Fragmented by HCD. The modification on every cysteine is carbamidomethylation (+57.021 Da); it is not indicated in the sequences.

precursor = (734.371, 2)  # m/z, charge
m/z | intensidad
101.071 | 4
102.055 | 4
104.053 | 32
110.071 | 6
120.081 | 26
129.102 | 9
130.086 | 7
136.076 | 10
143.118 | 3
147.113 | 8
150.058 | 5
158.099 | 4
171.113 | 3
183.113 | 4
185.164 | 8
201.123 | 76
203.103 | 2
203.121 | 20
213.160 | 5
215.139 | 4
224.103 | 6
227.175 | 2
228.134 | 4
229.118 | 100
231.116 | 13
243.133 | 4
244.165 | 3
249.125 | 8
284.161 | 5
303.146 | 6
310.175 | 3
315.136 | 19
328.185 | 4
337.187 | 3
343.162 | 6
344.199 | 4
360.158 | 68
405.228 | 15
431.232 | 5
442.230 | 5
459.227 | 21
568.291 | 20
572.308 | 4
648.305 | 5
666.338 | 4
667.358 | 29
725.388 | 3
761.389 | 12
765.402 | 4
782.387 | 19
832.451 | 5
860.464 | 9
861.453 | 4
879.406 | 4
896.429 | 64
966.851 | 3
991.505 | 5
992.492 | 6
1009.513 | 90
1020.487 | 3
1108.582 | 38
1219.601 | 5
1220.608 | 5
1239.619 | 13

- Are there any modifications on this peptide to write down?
  No modifications to list.

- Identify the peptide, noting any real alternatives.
  DLMVLNDVYRVM (99%)

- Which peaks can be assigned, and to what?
  104.053	imm M
136.076	imm Y
150.058	y1
185.164	internal VL-CO
201.123	a2
213.160	internal VL
228.134	internal LN
229.118	b2
231.116	y2-H2O
249.125	y2
343.162	internal LND
344.199	internal LMV
360.158	b3
405.228	y3
431.232	a4
442.230	internal VLND
459.227	b4
568.291	y4
572.308	b5
667.358	y5
782.387	y6
879.406	y7-NH3
896.429	y7
991.505	y8-H2O
992.492	y8-NH3
1009.513	y8
1108.582	y9
1239.619	y10